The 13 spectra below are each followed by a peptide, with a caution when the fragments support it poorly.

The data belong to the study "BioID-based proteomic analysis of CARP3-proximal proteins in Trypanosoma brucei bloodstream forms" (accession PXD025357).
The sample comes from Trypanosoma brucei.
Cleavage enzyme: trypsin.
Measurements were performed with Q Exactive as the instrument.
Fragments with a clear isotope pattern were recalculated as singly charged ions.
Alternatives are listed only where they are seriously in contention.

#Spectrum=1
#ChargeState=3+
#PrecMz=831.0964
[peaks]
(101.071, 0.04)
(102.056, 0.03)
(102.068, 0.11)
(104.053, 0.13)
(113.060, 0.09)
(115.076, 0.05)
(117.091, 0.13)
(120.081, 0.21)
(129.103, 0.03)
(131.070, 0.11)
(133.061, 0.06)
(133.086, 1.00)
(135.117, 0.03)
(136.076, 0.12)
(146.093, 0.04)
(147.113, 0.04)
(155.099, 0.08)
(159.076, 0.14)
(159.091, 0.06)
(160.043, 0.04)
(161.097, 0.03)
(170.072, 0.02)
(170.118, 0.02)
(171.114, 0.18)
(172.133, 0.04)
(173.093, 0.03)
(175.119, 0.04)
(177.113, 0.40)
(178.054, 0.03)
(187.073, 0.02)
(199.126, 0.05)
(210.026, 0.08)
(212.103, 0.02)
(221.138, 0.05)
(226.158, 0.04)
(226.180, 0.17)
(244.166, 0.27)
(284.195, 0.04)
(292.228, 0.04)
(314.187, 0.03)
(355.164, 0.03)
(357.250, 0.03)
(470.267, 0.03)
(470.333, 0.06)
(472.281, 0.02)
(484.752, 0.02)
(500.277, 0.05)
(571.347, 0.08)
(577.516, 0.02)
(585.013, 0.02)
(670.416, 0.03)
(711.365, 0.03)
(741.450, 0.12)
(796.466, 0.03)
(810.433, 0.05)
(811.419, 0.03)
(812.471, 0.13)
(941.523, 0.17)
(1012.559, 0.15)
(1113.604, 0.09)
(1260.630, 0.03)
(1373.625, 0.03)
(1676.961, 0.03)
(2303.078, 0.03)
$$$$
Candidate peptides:
- VALTDAASVASLMM[Oxidation]TAEAAVVDLPK selected as M+1, 70%
- VALTDAASVASLM[Oxidation]MTAEAAVVDLPK selected as M+1, 25%
Localization is not certain.
Interpreted peaks under the best match:
  147.113 y1
  244.166 y2
  357.250 y3
  472.281 y4
  571.347 y5
  670.416 y6
  741.450 y7
  812.471 y8
  941.523 y9
  1012.559 y10
  1113.604 y11
  1260.630 y12
  171.114 b2
  284.195 b3
  500.277 b5
  129.103 y1-H2O
  711.365 b8-H2O
  810.433 b9-H2O
  102.056 Imm-E
  104.053 Imm-M

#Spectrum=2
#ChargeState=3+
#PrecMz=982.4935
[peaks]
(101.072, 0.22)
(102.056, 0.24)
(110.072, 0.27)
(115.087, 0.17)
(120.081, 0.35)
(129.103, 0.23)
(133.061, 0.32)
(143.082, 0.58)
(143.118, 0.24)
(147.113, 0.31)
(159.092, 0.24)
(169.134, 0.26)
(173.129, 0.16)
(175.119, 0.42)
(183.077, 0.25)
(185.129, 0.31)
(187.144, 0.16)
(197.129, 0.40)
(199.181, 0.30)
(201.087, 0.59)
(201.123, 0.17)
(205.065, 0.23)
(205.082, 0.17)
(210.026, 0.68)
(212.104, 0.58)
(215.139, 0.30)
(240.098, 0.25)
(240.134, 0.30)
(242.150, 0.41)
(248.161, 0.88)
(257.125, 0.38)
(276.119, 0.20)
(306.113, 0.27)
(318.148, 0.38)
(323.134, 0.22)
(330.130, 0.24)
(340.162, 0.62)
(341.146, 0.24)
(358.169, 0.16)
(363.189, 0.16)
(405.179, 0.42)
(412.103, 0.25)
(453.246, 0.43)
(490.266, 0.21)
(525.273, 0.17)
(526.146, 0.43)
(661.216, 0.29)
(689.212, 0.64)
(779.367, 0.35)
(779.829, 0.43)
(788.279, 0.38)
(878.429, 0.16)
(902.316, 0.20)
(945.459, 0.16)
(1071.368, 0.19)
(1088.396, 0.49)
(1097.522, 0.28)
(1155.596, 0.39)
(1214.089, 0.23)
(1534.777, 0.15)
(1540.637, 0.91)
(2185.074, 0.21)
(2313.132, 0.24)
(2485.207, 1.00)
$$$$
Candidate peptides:
- VTGM[Oxidation]LLEMDNSEILNLLDNHSLLDTK selected as M+1, 90%
Interpreted peaks:
  147.113 y1
  248.161 y2
  363.189 y3
  1155.596 y10
  2185.074 y19
  1214.089 y21^2
  201.123 b2
  405.179 b4
  129.103 y1-H2O
  240.134 b3-H2O
  173.129 a2
  102.056 Imm-E
  110.072 Imm-H

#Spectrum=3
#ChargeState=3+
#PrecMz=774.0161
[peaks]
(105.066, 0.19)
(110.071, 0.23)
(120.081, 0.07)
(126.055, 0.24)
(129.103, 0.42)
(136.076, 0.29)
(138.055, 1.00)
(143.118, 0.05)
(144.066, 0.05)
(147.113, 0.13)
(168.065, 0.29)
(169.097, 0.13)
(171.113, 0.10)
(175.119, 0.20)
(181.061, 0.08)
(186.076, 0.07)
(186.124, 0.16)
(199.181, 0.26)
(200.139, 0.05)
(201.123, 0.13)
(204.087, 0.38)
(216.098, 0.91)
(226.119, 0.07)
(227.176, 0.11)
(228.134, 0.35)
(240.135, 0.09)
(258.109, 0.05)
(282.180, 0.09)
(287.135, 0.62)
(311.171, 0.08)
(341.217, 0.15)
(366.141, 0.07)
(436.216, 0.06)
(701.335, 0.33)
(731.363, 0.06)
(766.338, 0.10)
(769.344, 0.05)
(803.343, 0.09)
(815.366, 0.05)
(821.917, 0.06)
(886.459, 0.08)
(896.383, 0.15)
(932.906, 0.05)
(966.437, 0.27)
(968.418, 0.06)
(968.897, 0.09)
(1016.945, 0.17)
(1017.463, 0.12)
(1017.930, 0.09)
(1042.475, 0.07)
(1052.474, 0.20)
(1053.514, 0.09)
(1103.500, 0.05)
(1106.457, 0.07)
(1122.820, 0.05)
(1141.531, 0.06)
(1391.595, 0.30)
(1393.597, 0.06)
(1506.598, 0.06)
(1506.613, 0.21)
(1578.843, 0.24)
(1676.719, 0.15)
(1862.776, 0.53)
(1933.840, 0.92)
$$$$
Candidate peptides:
- SQAVAADAVDGAC[Carbamidomethyl]HSISNESSSR selected as M+1, 99%
Interpreted peaks:
  175.119 y1
  436.216 y4
  766.338 y7
  966.437 y9
  1103.500 y10
  1391.595 y13
  1506.613 y14
  803.343 y15^2
  1676.719 y16
  896.383 y17^2
  1862.776 y18
  1933.840 y19
  1016.945 y20^2
  1052.474 y21^2
  216.098 b2
  287.135 b3
  968.418 b11-NH3
  143.118 AV-CO internal
  171.113 AV internal
  201.123 SI internal
  258.109 AAD internal
  110.071 Imm-H

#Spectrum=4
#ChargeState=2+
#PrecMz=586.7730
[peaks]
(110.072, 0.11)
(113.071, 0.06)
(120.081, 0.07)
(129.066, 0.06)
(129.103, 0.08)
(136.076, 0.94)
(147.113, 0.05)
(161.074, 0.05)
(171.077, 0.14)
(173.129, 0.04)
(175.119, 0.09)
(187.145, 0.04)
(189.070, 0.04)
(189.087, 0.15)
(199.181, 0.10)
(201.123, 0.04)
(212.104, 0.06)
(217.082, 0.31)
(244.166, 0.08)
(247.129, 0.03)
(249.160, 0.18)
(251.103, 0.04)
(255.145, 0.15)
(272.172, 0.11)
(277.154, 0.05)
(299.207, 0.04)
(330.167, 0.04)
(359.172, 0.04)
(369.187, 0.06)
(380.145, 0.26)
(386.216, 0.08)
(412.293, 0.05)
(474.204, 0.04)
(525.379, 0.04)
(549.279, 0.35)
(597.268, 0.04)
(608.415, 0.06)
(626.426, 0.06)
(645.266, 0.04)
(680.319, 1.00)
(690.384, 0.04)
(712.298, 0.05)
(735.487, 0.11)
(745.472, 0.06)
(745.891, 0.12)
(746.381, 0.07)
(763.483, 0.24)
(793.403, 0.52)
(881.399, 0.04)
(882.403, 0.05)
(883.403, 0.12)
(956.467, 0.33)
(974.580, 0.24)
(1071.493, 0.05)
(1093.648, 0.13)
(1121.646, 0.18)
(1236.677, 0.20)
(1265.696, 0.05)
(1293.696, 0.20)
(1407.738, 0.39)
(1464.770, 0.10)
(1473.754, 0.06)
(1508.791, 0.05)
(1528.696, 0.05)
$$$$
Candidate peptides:
- TDYIMYNPR, 99%
Interpreted peaks:
  175.119 y1
  272.172 y2
  386.216 y3
  549.279 y4
  680.319 y5
  793.403 y6
  956.467 y7
  1071.493 y8
  217.082 b2
  380.145 b3
  255.145 y2-NH3
  369.187 y3-NH3
  189.087 a2
  212.104 NP internal
  249.160 YI-CO internal
  277.154 YI internal
  136.076 Imm-Y

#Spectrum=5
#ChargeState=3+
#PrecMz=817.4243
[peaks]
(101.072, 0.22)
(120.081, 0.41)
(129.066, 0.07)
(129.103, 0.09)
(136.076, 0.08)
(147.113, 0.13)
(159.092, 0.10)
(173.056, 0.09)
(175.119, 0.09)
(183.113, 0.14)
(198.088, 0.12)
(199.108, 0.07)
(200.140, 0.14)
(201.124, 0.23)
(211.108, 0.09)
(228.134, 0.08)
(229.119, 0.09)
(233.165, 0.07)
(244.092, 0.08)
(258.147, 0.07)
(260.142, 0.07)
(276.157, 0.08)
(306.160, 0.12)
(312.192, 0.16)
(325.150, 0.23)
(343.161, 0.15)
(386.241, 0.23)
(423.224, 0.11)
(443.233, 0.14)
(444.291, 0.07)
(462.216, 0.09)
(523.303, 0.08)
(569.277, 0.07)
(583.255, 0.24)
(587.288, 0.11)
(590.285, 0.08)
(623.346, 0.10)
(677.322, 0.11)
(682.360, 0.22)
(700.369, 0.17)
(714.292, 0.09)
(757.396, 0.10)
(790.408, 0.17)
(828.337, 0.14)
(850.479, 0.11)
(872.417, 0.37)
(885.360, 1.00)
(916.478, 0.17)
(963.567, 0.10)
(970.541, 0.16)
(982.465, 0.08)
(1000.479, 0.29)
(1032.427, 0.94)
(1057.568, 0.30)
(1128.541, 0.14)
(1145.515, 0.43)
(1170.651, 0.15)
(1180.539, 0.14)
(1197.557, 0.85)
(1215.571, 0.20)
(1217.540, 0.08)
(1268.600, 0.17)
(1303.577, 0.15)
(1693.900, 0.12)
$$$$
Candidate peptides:
- GSPWSPAAPPVITDPAILSAEAGSR selected as M+3, 60%
- TGTLAASKGGRPFSGGGFAAGAARER, 10%
Another sequence also explains some of the peaks.
Interpreted peaks under the best match:
  175.119 y1
  590.285 y6
  677.322 y7
  790.408 y8
  1693.900 y17
  159.092 Imm-W

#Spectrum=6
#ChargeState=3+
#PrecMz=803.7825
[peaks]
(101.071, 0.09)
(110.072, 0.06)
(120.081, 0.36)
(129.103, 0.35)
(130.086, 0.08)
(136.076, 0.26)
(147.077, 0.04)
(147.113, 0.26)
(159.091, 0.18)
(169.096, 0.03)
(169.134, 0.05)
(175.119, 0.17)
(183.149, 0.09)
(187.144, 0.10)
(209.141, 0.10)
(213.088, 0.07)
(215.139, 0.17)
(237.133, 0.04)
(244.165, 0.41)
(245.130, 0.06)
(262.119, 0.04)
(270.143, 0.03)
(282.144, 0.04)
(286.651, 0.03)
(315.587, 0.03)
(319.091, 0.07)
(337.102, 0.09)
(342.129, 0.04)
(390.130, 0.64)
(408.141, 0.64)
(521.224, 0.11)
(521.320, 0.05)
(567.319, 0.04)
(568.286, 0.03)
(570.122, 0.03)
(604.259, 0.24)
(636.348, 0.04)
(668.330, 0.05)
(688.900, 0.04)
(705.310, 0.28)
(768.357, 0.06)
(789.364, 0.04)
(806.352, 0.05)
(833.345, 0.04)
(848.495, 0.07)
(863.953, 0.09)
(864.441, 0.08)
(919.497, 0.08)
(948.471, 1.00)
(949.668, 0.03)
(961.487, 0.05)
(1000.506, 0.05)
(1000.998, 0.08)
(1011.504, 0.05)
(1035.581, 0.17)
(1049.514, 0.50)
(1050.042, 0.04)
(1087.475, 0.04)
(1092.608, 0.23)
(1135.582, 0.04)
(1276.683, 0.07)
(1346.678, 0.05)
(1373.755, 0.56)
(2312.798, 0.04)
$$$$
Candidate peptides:
- KKPNPLDELPPSPFVLDAFKR selected as M+1, 90%
Interpreted peaks:
  175.119 y1
  521.320 y4
  636.348 y5
  848.495 y7
  1092.608 y9
  1276.683 y11
  1373.755 y12
  129.103 b2^2
  1035.581 b9
  282.144 PPS internal
  120.081 Imm-F

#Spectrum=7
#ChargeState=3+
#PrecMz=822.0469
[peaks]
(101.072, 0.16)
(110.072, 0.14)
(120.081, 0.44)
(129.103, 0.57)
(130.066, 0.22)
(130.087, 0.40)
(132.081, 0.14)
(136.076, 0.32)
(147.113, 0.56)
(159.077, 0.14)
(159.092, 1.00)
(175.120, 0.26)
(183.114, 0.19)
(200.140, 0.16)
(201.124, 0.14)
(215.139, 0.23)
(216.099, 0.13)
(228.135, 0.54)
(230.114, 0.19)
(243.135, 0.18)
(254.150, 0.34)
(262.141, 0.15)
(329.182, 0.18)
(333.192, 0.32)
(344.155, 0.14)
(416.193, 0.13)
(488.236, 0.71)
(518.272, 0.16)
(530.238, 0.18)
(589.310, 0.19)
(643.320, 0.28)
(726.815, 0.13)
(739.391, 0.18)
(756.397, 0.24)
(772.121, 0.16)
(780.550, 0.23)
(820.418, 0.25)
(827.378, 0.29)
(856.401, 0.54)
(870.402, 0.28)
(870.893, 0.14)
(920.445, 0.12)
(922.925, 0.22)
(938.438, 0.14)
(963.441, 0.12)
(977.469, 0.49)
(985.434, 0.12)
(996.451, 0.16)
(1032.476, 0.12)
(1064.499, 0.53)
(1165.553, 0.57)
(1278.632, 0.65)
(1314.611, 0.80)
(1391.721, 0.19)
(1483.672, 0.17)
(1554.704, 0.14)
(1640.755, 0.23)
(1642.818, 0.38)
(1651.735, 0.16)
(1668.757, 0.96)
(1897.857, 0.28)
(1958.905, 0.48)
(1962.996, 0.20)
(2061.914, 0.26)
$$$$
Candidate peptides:
- GTLEADWDFLPEKEIDDPEDK selected as M+2, 90%
Interpreted peaks:
  147.113 y1
  262.141 y2
  488.236 y4
  416.193 y7^2
  1314.611 y11
  938.438 y15^2
  159.077 b2
  129.103 y1-H2O
  130.087 y1-NH3
  254.150 b3-H2O
  120.081 Imm-F
  159.092 Imm-W

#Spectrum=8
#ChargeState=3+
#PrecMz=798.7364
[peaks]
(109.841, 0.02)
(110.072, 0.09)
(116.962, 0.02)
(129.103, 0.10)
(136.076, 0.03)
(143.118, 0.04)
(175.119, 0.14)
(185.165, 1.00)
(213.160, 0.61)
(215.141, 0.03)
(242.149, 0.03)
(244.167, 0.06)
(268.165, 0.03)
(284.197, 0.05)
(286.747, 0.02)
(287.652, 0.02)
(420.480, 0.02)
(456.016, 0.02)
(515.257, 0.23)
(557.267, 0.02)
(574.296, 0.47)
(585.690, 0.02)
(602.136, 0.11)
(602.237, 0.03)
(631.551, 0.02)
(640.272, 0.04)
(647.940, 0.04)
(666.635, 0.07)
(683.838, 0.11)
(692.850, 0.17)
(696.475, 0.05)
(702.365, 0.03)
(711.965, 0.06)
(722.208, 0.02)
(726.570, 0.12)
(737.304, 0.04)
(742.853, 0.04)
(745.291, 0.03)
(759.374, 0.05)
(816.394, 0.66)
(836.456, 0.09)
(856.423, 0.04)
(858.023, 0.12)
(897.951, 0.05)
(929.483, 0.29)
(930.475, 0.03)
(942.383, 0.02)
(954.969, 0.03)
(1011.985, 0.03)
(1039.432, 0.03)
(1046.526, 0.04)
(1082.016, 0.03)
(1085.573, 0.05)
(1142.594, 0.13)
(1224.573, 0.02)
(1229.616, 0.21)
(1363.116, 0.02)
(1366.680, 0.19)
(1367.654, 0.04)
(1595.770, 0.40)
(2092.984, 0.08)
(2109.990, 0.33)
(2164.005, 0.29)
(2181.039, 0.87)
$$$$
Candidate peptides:
- LVASNNNNTVHSGGVLGGQPNSTR selected as M+1, 99%
Interpreted peaks:
  175.119 y1
  574.296 y5
  287.652 y5^2
  759.374 y7
  816.394 y8
  929.483 y9
  1085.573 y11
  1142.594 y12
  1229.616 y13
  1366.680 y14
  683.838 y14^2
  897.951 y18^2
  954.969 y19^2
  1011.985 y20^2
  2109.990 y21
  2181.039 y22
  213.160 b2
  284.197 b3
  557.267 y5-NH3
  2092.984 y21-NH3
  2164.005 y22-NH3
  1082.016 y22-H2O^2
  185.165 a2
  110.072 Imm-H

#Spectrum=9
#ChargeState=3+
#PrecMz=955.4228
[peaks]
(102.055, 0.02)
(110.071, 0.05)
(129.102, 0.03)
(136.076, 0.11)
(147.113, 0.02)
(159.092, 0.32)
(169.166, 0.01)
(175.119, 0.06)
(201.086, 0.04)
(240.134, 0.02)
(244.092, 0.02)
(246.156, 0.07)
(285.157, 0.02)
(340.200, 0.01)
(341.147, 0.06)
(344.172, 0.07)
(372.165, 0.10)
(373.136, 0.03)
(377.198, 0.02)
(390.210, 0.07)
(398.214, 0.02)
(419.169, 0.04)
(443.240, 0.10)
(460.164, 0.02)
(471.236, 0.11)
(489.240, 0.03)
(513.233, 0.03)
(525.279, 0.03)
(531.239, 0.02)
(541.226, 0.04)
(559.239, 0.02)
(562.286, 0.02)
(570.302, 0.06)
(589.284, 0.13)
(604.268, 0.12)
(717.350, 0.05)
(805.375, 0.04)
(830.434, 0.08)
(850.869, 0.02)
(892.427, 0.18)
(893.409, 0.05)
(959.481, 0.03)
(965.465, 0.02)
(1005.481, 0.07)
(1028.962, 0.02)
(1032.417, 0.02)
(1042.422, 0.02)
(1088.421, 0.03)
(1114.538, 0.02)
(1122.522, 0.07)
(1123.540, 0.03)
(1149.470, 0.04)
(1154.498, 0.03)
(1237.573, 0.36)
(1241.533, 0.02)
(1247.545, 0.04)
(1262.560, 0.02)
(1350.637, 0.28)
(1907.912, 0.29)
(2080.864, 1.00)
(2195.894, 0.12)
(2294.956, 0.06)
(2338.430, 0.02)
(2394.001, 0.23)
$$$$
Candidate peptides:
- GGAWVVVDPSINH[Carbamidomethyl]C[Carbamidomethyl]GAVEMYC[Carbamidomethyl]DGSAR, 30%
Interpreted peaks:
  175.119 y1
  246.156 y2
  390.210 y4
  1088.421 y9
  2080.864 y18
  2195.894 y19
  2294.956 y20
  372.165 b4
  471.236 b5
  570.302 b6
  1032.417 y18-NH3^2
  344.172 a4
  443.240 a5
  102.055 Imm-E
  110.071 Imm-H
  136.076 Imm-Y
  159.092 Imm-W

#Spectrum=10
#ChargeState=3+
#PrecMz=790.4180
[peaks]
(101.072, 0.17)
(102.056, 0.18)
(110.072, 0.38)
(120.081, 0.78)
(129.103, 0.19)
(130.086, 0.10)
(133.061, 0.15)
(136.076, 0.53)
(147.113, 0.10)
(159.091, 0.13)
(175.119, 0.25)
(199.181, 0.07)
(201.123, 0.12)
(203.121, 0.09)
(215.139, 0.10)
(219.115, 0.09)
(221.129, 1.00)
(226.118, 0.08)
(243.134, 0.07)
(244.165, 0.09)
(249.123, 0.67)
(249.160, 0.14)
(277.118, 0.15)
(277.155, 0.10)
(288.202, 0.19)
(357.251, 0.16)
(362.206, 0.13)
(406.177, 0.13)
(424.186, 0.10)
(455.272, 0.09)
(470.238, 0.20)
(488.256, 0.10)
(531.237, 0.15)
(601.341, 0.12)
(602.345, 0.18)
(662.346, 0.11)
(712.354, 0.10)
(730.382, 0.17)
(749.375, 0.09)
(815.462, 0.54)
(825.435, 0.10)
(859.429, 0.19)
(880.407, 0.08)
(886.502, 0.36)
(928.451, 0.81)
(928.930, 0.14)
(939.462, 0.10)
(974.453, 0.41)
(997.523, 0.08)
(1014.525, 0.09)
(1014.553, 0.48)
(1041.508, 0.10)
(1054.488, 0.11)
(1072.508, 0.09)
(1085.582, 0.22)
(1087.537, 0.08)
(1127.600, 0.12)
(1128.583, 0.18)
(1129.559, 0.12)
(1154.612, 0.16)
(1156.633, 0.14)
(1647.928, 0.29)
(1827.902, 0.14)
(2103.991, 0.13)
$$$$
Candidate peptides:
- RGVLASLDDSLISIHETSGELR selected as M+1, 75%
Interpreted peaks:
  175.119 y1
  288.202 y2
  662.346 y6
  928.451 y8
  1128.583 y10
  249.160 b5^2
  1014.525 b10
  1127.600 b11
  102.056 Imm-E
  110.072 Imm-H

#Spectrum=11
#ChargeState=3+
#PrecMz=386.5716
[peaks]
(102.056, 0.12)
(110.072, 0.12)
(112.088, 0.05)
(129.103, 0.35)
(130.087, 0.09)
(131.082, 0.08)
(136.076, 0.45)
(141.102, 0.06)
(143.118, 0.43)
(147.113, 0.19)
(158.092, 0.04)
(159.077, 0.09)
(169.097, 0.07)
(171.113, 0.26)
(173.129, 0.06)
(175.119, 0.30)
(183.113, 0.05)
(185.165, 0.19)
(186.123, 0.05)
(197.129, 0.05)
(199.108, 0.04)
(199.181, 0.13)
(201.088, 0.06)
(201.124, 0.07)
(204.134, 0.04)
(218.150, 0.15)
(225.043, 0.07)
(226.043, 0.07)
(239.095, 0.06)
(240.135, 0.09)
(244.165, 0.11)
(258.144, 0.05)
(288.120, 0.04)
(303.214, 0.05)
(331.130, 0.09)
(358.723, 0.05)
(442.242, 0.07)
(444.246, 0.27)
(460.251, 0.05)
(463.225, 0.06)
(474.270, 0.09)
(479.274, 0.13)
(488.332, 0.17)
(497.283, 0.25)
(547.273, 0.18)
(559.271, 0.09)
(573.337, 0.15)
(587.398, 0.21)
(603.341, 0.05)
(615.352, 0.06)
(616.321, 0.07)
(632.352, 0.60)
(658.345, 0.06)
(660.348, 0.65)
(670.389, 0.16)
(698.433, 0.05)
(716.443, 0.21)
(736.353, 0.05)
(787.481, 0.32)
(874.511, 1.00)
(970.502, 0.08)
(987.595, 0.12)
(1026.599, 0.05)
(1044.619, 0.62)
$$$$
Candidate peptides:
- IGLSAEVK[Carbamidomethyl]KR, 70%
Interpreted peaks:
  175.119 y1
  303.214 y2
  488.332 y3
  587.398 y4
  716.443 y5
  358.723 y5^2
  787.481 y6
  874.511 y7
  987.595 y8
  1044.619 y9
  171.113 b2
  158.092 y1-NH3
  698.433 y5-H2O
  1026.599 y9-H2O
  143.118 a2
  240.135 GLS-H2O internal
  258.144 GLS internal
  288.120 SAE internal
  102.056 Imm-E
  112.088 Imm-R-NH3

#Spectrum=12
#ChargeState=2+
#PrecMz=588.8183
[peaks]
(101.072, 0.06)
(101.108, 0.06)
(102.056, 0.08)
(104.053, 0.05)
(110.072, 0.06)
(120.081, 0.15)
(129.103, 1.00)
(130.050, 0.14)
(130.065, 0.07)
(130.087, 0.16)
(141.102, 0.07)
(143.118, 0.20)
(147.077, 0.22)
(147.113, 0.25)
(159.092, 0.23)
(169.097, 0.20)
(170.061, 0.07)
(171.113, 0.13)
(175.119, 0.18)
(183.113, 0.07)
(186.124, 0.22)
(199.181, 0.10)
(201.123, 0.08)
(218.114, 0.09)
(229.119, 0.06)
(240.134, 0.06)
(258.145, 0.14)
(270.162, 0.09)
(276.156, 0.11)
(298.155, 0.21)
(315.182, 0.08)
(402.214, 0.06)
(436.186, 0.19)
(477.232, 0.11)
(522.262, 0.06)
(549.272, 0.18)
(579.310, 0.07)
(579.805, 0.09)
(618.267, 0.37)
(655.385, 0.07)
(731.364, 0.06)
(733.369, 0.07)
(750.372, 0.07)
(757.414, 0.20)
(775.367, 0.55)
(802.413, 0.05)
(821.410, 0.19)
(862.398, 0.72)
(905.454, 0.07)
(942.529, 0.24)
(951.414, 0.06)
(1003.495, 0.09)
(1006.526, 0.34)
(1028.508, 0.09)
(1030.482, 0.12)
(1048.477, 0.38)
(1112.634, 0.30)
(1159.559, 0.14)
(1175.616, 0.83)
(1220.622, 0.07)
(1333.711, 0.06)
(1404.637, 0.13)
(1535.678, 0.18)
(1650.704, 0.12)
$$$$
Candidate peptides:
- GIK[Carbamidomethyl]ALDM[Oxidation]VEK, 90%
Interpreted peaks:
  147.113 y1
  276.156 y2
  522.262 y4
  750.372 y6
  821.410 y7
  1006.526 y8
  171.113 b2
  655.385 b6
  802.413 b7
  129.103 y1-H2O
  130.087 y1-NH3
  258.145 y2-H2O
  757.414 y7-CH4SO
  942.529 y8-CH4SO
  143.118 a2
  101.108 Imm-K
  102.056 Imm-E
  104.053 Imm-M

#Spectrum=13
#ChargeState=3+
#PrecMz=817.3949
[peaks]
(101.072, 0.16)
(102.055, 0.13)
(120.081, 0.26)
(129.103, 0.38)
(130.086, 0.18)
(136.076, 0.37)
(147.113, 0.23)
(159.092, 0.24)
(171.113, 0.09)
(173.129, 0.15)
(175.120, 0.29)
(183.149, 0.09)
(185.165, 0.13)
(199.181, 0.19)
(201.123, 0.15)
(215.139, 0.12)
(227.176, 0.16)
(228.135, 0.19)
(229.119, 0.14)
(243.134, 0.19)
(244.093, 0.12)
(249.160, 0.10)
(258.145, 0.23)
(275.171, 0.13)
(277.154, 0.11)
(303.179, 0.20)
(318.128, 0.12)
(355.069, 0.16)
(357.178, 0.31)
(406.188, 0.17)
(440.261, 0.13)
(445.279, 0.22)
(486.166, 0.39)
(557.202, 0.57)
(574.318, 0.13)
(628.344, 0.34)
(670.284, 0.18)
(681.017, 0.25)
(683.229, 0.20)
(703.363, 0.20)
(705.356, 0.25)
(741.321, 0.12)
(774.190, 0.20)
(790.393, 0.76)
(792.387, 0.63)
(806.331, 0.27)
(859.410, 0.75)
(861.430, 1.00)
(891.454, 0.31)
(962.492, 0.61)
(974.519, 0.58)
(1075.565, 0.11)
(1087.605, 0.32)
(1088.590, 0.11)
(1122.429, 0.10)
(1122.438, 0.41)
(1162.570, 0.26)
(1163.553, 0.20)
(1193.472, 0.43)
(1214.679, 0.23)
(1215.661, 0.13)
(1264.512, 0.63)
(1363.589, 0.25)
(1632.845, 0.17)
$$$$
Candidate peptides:
- TTDC[Propionamide]SQVSDGGAAVILASEEGLQK, 70%
Interpreted peaks:
  147.113 y1
  275.171 y2
  445.279 y4
  574.318 y5
  703.363 y6
  790.393 y7
  861.430 y8
  974.519 y9
  1087.605 y10
  318.128 b3
  806.331 b7
  1122.438 b11
  1193.472 b12
  1264.512 b13
  1363.589 b14
  129.103 y1-H2O
  130.086 y1-NH3
  258.145 y2-NH3
  101.072 Imm-Q
  102.055 Imm-E